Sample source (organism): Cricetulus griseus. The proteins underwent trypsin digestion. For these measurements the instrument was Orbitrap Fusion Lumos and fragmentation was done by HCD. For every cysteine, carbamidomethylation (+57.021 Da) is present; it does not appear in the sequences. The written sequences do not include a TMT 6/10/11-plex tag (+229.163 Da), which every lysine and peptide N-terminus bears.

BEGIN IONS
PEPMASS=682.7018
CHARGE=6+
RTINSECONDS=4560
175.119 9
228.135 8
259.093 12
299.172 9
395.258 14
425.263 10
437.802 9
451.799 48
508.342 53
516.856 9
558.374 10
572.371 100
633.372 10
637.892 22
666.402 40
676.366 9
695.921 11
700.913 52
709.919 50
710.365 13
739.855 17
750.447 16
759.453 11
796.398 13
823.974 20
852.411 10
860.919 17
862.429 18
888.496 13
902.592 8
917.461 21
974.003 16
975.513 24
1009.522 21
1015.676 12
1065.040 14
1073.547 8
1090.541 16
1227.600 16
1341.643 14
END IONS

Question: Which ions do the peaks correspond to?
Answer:
- 175.119: y1
- 425.263: y3
- 676.366: y5
- 862.429: y7
- 975.513: y8
- 1090.541: y9
- 1227.600: y10
- 1341.643: y11
- 739.855: y12^2
- 796.398: y13^2
- 860.919: y14^2
- 917.461: y15^2
- 974.003: y16^2
- 1009.522: y17^2
- 1073.547: y18^2
- 395.258: b3^2
- 902.592: b4
- 451.799: b4^2
- 1015.676: b5
- 508.342: b5^2
- 572.371: b6^2
- 637.892: b7^2
- 666.402: b8^2
- 709.919: b9^2
- 759.453: b10^2
- 823.974: b11^2
- 888.496: b12^2
- 852.411: y14-NH3^2
- 1065.040: y18-NH3^2
- 700.913: b9-H2O^2
- 750.447: b10-H2O^2
- 228.135: int. VQ
- 259.093: int. EE
- 299.172: int. AVQ

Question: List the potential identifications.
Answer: {"KMALIQMGSVEEAVQALIELHNHDLGENHHLR": "near certain"}

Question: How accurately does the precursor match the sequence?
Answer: m/z (calc) = 682.7008; error = +1.5 ppm.

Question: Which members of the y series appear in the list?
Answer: y1, y3, y5, y7, y8, y9, y10, y11, y12, y13, y14, y15, y16, y17 and y18.

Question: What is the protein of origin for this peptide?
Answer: Polypyrimidine tract-binding protein 1 (LOC113838085, A0A8C2LBW3), residues 516 to 547 (shared; other genes: 3).

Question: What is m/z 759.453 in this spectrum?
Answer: The peak at m/z 759.453 is the ion b10^2, which here means the first 10 residues (KMALIQMGSV), charge 2+.